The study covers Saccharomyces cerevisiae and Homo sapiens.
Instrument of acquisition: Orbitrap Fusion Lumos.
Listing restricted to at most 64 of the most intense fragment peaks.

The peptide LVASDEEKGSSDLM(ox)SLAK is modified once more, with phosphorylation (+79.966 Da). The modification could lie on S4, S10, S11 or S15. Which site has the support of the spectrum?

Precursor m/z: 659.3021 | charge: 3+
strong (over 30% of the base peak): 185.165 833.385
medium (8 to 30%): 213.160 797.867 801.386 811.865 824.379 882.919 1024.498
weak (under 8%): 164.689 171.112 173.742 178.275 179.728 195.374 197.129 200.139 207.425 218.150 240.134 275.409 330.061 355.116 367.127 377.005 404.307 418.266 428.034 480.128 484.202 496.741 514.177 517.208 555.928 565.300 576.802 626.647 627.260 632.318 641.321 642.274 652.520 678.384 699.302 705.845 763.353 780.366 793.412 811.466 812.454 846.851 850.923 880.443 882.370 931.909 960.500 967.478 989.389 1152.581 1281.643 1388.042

The modified site is S4, giving LVAS(ph)DEEKGSSDLM(ox)SLAK. A fit to y12++ at 641.321, y13++ at 705.845 and y10 at 1024.498 is obtained with S4 and not with S10. Evidence: y12++ at 641.321, y8 at 880.443 and y10 at 1024.498. Fits S4. Does not fit S11. Modification at S4 explains y12++ at 641.321, y8 at 880.443 and y10 at 1024.498; modification at S15 does not.

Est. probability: 0.99
Marked peaks: {"y2 +AK": 218.150, "y4 +SL": 418.266, "y5 +M(ox)": 565.300, "y6 +L": 678.384, "y7 +D": 793.412, "y8 +S": 880.443, "y9 +S": 967.478, "y10 +G": 1024.498, "y11 +K": 1152.581, "y11++": 576.802, "y12 +E": 1281.643, "y12++": 641.321, "y13++ +E": 705.845, "y14++ +D": 763.353, "y15++ +S(ph)": 846.851, "y16++ +A": 882.370, "y17++ +V": 931.909, "b2 +LV": 213.160, "y2-H2O": 200.139, "y10-CH4SO": 960.500, "y12-H2O++": 632.318, "y15-H3PO4++": 797.867, "y16-H3PO4++": 833.385, "y17-H3PO4++": 882.919, "a2": 185.165, "parent-H3PO4+++": 626.647, "int. VA": 171.112}